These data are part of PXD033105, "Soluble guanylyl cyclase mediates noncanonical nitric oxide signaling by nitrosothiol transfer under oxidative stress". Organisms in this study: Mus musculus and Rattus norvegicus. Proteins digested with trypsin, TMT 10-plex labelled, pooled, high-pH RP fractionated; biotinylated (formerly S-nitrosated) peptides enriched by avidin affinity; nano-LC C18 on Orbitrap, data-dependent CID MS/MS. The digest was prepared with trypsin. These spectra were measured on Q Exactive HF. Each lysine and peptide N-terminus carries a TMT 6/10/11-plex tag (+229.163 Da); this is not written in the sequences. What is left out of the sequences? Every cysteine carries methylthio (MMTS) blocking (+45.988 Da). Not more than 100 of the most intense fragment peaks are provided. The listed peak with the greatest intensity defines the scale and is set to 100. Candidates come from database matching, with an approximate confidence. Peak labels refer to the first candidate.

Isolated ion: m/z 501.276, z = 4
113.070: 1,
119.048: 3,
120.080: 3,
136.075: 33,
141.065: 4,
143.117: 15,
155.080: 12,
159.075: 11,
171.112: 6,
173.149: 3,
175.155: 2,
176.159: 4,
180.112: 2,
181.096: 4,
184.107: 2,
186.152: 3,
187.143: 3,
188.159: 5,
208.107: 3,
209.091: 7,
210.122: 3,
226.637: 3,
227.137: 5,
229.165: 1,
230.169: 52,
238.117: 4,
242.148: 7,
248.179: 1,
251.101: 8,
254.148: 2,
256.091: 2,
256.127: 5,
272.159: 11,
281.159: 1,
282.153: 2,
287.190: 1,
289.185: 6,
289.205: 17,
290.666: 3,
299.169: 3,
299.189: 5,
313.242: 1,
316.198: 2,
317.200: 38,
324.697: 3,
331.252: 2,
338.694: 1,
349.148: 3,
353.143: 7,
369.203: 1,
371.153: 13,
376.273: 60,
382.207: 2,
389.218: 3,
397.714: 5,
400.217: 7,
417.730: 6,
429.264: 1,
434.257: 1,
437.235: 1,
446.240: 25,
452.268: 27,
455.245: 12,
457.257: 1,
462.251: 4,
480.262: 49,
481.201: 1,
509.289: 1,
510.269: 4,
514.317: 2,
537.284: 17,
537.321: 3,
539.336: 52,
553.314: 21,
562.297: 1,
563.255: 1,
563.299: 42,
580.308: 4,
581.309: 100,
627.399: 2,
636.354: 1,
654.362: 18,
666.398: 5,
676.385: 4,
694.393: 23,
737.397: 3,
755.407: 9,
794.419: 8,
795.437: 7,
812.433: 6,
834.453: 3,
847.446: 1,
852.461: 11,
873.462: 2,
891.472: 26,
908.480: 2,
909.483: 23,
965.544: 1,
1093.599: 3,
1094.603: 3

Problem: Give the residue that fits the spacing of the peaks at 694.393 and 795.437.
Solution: Peak-to-peak difference 101.044; matches threonine (T), residue mass 101.048.

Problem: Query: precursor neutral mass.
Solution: M = (m/z − 1.00728) × 4 = 2001.075 Da.

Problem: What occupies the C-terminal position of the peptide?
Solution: K = lysine.

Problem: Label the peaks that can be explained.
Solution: y1 +K (376.273) | y2 +Y (539.336) | y3 +D (654.362) | y4 +T (755.407) | y5 +G (812.433) | y6 +P (909.483) | y6++ (455.245) | b1 +S (317.200) | b2 +Y (480.262) | b3 +T (581.309) | b4 +I (694.393) | b5 +T (795.437) | b6 +G (852.461) | b7 +L (965.544) | b8 +Q (1093.599) | y3-H2O (636.354) | y4-H2O (737.397) | y4-H2O++ (369.203) | y5-H2O (794.419) | y5-H2O++ (397.714) | y6-H2O (891.472) | y6-H2O++ (446.240) | y7-H2O++ (510.269) | b2-H2O (462.251) | b3-H2O (563.299) | b4-H2O (676.385) | b6-H2O (834.453) | a1 (289.205) | a2 (452.268) | a3 (553.314) | a4 (666.398) | int(TG-H2O) (141.065) | int(GL-CO) (143.117) | int(PG) (155.080) | int(TG) (159.075) | int(GL) (171.112) | int(PGT-H2O) (238.117) | int(LQ) (242.148) | int(ITG-H2O) (254.148) | int(PGT) (256.127) | int(ITG) (272.159) | int(GLQ) (299.169) | int(PGTD) (371.153) | int(TGLQ) (400.217) | immonium Y (136.075) | tag ion (230.169) | b8 M+1 (1094.603)

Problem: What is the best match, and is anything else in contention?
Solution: SYTITGLQPGTDYK
Confidence in the match: secure, 99%

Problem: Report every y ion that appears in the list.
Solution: y1, y2, y3, y4, y5 and y6.

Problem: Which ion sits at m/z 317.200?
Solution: m/z 317.200, ion b1, the first residue (S), charge 1+.

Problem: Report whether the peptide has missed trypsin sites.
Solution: None were missed.

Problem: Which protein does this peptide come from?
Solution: Fibronectin (Fn1, P11276, Mus musculus), residues 1957 to 1970; the same sequence is also encoded elsewhere (other genes: 1).